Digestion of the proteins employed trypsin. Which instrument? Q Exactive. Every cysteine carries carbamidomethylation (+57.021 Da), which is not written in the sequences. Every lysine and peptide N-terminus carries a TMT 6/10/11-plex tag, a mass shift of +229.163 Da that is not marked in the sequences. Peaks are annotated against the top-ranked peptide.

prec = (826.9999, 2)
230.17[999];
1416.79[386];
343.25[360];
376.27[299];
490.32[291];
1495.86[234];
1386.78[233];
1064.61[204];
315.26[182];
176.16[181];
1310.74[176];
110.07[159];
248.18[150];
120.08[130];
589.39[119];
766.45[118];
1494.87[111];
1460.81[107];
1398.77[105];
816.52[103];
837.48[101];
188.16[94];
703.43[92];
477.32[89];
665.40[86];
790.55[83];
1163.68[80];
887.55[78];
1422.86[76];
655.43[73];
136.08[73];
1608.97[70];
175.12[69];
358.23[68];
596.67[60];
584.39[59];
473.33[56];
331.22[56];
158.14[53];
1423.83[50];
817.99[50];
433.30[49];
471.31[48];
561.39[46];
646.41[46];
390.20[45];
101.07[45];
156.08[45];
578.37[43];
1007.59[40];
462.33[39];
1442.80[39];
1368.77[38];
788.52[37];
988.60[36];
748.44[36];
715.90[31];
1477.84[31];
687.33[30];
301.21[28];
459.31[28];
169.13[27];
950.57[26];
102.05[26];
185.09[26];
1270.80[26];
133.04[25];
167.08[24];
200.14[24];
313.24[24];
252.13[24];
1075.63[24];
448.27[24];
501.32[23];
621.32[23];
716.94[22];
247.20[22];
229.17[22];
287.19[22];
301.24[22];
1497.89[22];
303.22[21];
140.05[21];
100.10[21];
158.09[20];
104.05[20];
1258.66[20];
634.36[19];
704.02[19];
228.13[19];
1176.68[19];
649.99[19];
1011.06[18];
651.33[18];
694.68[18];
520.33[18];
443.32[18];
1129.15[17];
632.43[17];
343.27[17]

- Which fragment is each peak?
  120.08: F immonium
228.13: internal-GGL
230.17: tag ion
315.26: a1
343.25: b1
376.27: y1
459.31: y2-H2O
462.33: a2
477.32: y2
490.32: b2
561.39: a3
578.37: y3
589.39: b3
646.41: b4
665.40: y4
703.43: b5
748.44: y5-H2O
766.45: y5
788.52: a6
816.52: b6
817.99: parent-H2O(2+)
837.48: y6
887.55: b7
950.57: y7
988.60: b8
1007.59: y8
1064.61: y9
1075.63: b9
1163.68: y10
1176.68: b10
1310.74: y11

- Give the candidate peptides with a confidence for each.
  1) IFVGGLATSTTK (secure)

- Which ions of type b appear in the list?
  b1, b2, b3, b4, b5, b6, b7, b8, b9 and b10.

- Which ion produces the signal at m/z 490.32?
  Ion: b2. m/z: 490.32. Corresponds to the first 2 residues (IF), charge 1+.